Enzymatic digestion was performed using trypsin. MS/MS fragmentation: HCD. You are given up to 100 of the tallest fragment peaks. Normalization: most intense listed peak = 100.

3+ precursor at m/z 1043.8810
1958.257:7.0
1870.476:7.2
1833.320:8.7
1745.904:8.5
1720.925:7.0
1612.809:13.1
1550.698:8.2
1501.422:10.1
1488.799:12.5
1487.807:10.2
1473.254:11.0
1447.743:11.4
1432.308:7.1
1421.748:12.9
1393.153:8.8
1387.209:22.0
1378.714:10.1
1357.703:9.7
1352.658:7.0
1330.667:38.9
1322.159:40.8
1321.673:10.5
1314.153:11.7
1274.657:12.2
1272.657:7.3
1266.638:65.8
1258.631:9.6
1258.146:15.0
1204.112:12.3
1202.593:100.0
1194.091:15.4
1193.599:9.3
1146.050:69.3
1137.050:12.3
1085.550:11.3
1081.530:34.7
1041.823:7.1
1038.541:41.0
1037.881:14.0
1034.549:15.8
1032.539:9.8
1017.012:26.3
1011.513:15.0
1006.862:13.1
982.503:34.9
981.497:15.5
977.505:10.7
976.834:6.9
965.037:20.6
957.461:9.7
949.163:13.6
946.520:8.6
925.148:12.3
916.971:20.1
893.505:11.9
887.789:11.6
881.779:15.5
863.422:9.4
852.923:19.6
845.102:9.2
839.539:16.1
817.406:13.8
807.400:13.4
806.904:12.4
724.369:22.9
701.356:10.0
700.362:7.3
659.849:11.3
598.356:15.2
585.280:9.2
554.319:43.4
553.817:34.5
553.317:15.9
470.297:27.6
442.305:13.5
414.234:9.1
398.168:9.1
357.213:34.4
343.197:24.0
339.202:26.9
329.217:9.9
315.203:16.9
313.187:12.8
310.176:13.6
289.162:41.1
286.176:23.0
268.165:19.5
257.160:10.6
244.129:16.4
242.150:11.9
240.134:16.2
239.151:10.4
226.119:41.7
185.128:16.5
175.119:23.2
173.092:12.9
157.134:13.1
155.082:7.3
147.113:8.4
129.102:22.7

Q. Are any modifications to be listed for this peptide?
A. The answer is no.

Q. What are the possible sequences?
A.
1. LATALQKLEEAEKAADESERGMKVIENR | firm

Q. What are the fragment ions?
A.
175.119,y1
289.162,y2
946.520,y8
659.849,y11++
1447.743,y12
724.369,y12++
817.406,y14++
852.923,y15++
916.971,y16++
981.497,y17++
1017.012,y18++
1081.530,y19++
1146.050,y20++
1202.593,y21++
1266.638,y22++
1330.667,y23++
1387.209,y24++
1473.254,y26++
982.503,y26+++
185.128,b2
286.176,b3
357.213,b4
470.297,b5
598.356,b6
839.539,b8
1137.050,y20-H2O++
1193.599,y21-H2O++
1194.091,y21-NH3++
1321.673,y23-H2O++
1322.159,y23-NH3++
1378.714,y24-NH3++
268.165,b3-H2O
339.202,b4-H2O
157.134,a2
329.217,a4
442.305,a5
1037.881,prec-H2O+++
155.082,int. AT-H2O
173.092,int. AT
226.119,int. ATA-H2O
242.150,int. LQ
244.129,int. ATA
257.160,int. QK
313.187,int. ALQ
414.234,int. TALQ